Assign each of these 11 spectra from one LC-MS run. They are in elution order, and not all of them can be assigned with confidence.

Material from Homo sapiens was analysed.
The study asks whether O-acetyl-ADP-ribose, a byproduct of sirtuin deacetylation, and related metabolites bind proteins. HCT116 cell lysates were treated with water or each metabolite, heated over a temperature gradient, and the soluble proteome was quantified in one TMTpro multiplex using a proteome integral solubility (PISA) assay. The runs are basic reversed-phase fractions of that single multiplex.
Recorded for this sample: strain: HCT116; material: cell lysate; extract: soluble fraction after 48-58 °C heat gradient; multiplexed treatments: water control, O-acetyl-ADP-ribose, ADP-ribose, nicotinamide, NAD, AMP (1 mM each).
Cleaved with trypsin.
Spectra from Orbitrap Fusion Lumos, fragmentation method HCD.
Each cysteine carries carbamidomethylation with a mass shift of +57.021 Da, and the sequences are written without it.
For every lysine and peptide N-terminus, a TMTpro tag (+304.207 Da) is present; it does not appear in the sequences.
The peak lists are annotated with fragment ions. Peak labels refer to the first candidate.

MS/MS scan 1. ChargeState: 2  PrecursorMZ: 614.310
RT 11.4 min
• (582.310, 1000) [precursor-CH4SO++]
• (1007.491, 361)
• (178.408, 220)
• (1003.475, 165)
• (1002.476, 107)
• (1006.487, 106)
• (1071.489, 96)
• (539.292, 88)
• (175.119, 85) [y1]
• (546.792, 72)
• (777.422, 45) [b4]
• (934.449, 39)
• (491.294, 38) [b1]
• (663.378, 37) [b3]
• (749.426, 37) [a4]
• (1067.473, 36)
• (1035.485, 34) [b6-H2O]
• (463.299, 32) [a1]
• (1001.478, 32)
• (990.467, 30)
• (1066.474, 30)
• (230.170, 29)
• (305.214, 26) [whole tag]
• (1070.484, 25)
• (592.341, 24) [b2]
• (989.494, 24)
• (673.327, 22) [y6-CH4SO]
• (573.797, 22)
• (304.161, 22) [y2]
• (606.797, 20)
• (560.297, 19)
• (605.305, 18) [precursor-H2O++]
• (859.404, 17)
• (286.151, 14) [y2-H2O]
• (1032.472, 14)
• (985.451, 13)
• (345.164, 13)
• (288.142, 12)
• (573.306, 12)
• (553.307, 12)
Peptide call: WTANM[Oxidation]ER
Est. probability: 85%
Monoisotopic mass: 1226.6038 Da | Precursor neutral mass: 1226.605 Da | Residues the ladder does not order: none

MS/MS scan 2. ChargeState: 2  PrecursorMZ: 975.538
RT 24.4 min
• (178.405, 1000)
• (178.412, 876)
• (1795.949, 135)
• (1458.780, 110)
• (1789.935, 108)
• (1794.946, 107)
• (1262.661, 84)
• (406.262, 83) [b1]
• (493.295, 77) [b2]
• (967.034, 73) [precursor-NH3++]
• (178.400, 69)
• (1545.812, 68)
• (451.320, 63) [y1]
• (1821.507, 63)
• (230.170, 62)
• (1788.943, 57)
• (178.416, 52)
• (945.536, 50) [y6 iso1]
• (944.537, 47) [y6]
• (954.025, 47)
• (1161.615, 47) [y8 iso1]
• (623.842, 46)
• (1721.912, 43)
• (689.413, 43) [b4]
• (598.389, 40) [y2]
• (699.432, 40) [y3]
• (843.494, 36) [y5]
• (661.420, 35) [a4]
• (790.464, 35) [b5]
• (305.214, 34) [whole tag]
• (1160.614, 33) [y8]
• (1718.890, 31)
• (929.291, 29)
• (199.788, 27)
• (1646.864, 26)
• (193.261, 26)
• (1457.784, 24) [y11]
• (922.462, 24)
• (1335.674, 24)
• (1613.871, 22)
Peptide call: TSPVTSETGSTFK
Est. probability: 99%
Monoisotopic mass: 1949.0603 Da | Source protein: A-kinase anchor protein 12 (AKAP12, Q02952) | Species: Homo sapiens | Precursor neutral mass: 1949.061 Da | Residues the ladder does not order: P3-V4, S6-E7, G9-S10

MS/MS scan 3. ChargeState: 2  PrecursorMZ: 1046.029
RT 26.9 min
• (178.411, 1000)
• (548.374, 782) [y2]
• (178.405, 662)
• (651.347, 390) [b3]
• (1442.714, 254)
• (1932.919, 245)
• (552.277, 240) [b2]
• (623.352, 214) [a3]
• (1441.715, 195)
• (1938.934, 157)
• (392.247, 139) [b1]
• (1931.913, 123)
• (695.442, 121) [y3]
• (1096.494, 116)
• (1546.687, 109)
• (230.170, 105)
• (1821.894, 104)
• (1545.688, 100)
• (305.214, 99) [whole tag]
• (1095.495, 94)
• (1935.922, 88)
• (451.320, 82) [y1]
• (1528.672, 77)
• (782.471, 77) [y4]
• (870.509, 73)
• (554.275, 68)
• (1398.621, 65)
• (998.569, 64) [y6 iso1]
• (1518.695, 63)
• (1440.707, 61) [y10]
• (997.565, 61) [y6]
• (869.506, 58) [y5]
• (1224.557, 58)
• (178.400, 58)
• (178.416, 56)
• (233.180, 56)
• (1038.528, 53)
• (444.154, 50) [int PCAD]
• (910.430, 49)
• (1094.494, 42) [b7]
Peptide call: SCVPCADQSSFPK
Est. probability: 99%
Monoisotopic mass: 2090.0422 Da | Source protein: Serotransferrin (TF, Q29443) | Species: Bos taurus | Precursor neutral mass: 2090.043 Da | Residues the ladder does not order: P4-D7

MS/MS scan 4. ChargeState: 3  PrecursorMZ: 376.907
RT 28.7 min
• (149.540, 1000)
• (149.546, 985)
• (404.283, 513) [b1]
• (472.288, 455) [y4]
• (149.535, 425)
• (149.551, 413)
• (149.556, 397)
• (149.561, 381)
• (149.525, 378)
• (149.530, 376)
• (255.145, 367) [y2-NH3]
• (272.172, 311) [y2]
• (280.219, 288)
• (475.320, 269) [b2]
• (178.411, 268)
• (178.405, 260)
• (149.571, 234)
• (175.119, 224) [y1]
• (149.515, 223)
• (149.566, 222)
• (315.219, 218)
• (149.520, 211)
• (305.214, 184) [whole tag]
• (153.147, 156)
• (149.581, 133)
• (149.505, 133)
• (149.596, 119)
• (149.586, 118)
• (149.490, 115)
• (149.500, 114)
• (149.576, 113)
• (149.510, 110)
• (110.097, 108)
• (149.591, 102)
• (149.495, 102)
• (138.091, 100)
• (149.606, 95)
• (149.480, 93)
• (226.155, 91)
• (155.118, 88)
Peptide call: VAT[Dehydrated]VSLPR
Est. probability: 90%
Monoisotopic mass: 1127.6987 Da | Source protein: Trypsin (P00761) | Species: Sus scrofa | Precursor neutral mass: 1127.699 Da | Residues the ladder does not order: T3-V4, S5-L6

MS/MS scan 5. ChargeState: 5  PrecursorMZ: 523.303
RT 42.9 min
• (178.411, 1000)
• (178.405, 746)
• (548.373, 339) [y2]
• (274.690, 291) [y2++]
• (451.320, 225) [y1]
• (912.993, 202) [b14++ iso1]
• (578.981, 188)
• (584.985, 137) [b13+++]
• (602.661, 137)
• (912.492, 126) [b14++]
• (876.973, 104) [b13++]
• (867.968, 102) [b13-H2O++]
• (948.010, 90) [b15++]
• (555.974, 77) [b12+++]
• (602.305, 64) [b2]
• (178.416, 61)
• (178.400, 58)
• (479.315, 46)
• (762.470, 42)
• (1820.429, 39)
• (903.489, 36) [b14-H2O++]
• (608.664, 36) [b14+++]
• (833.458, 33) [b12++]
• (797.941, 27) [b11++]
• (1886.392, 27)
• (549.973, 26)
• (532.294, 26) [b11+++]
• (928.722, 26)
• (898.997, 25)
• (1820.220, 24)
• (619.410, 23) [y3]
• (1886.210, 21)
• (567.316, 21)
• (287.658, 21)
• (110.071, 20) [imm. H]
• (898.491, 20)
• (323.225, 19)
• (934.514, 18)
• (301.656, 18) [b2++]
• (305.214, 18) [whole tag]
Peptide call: CHPDIIRPITSASAAVAPK
Est. probability: 99%
Monoisotopic mass: 2611.4765 Da | Source protein: Cytochrome P450 4F11 (CYP4F11, Q9HBI6) | Species: Homo sapiens | Precursor neutral mass: 2611.479 Da | Residues the ladder does not order: C1-H2, P3-S11

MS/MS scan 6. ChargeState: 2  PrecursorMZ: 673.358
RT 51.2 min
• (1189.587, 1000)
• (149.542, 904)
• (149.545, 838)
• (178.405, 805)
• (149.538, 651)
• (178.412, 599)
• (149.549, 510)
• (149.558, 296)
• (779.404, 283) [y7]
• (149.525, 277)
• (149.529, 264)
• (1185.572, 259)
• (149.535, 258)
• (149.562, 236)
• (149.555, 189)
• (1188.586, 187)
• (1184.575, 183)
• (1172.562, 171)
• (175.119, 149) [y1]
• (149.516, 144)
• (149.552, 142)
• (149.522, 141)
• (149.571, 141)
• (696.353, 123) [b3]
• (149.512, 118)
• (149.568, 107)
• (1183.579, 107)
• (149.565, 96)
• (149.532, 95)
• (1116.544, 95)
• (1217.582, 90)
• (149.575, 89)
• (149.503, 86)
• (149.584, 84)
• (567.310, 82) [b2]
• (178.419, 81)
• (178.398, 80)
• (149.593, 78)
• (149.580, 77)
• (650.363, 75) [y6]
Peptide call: FDEIASGFR
Est. probability: 55%
Precursor neutral mass: 1344.701 Da

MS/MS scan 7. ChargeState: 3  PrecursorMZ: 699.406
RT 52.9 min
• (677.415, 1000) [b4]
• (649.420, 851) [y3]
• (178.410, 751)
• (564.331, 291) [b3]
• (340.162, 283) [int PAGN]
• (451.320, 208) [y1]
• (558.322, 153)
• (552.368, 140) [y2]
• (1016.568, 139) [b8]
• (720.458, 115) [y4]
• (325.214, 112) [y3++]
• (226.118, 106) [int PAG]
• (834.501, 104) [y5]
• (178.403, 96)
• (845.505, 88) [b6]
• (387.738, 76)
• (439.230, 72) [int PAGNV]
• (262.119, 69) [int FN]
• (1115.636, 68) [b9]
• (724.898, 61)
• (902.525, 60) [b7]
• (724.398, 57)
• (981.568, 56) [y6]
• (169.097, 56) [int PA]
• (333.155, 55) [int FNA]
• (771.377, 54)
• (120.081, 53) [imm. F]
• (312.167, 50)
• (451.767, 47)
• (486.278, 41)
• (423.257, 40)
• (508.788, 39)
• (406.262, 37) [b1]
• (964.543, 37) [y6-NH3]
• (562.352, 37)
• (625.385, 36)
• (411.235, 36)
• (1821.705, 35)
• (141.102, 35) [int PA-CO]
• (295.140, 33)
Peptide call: TSALPAGNVFNAPTK
Est. probability: 99%
Monoisotopic mass: 2095.1923 Da | Source protein: SR-related and CTD-associated factor 8 (SCAF8, Q9UPN6) | Species: Homo sapiens | Precursor neutral mass: 2095.196 Da | Residues the ladder does not order: S2-A3, P5-A6

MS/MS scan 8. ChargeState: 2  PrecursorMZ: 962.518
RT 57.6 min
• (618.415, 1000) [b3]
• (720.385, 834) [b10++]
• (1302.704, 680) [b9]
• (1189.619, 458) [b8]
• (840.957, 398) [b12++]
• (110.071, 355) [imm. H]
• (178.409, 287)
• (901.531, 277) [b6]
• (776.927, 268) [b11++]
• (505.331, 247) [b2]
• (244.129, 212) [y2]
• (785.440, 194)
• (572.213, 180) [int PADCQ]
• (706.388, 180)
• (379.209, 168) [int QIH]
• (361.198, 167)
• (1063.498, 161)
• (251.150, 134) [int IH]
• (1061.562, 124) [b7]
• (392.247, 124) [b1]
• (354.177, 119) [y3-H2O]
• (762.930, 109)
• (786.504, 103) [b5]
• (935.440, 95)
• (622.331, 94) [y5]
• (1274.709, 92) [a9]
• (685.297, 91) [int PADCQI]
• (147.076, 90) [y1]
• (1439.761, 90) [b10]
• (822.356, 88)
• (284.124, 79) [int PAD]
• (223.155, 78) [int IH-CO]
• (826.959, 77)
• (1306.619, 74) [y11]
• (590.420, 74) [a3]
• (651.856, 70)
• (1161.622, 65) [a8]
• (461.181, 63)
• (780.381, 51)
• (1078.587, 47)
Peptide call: SLLPADCQIHLQPQ
Est. probability: 99%
Monoisotopic mass: 1923.0209 Da | Source protein: Mini-chromosome maintenance complex-binding protein (MCMBP, Q9BTE3) | Species: Homo sapiens | Precursor neutral mass: 1923.021 Da | Residues the ladder does not order: P4-A5

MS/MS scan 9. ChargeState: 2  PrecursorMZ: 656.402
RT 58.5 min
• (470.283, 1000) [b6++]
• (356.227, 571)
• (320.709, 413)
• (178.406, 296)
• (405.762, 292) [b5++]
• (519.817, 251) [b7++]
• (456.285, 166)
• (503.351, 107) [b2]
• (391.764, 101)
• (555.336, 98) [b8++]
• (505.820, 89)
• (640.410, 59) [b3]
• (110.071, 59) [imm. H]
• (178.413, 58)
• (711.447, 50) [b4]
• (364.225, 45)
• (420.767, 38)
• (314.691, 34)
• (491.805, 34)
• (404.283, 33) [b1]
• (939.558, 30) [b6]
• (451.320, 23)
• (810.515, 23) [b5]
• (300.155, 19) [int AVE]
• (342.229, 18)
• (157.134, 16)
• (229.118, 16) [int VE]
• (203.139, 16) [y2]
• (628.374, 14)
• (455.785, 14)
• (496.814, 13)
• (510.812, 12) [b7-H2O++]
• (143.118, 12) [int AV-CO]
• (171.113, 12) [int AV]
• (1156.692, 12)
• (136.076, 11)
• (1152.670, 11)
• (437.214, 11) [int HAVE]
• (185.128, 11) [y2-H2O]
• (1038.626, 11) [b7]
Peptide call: VVHAVEVALA
Est. probability: 99%
Monoisotopic mass: 1310.7883 Da | Source protein: Alpha-2-HS-glycoprotein (AHSG, P12763) | Species: Bos taurus | Precursor neutral mass: 1310.789 Da | Residues the ladder does not order: L9-A10

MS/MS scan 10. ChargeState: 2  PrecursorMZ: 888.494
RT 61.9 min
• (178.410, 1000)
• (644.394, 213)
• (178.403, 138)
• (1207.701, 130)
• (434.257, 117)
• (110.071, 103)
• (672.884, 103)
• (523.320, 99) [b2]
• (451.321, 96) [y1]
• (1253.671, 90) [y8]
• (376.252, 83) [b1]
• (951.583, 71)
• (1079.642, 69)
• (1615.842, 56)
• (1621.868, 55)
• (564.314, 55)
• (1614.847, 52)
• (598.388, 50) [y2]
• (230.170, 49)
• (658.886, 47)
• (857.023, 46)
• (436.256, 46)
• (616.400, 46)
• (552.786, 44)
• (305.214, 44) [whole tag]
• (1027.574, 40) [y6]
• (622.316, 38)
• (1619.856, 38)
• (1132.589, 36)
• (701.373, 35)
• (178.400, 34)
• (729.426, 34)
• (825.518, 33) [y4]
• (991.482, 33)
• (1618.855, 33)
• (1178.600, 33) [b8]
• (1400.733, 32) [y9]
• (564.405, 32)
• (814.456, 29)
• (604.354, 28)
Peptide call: AFPESDNLFK
Est. probability: 99%
Monoisotopic mass: 1774.9751 Da | Source protein: Ubiquitin-conjugating enzyme E2 C (UBE2C, O00762) | Species: Homo sapiens | Precursor neutral mass: 1774.973 Da | Residues the ladder does not order: P3-E4, S5-D6, N7-L8

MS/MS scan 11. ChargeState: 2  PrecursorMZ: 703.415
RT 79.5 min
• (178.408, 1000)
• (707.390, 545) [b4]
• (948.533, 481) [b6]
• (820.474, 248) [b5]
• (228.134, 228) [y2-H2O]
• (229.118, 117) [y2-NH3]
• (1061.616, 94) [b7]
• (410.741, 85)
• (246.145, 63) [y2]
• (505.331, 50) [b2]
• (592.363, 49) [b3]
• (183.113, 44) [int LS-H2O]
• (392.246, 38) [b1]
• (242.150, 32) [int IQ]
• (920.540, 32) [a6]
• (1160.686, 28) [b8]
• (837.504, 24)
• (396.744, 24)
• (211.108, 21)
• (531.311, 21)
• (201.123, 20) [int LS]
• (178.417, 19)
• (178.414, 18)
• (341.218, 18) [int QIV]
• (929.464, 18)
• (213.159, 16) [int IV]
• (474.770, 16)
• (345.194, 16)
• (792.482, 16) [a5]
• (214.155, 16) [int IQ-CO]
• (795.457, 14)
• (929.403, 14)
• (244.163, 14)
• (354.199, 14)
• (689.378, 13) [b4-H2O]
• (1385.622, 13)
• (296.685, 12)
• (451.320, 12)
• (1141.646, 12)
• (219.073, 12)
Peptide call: SLSDIQIVQV
Est. probability: 99%
Monoisotopic mass: 1404.8149 Da | Source protein: Probable E3 ubiquitin-protein ligase HERC4 (HERC4, Q5GLZ8) | Species: Homo sapiens | Precursor neutral mass: 1404.815 Da | Residues the ladder does not order: Q9-V10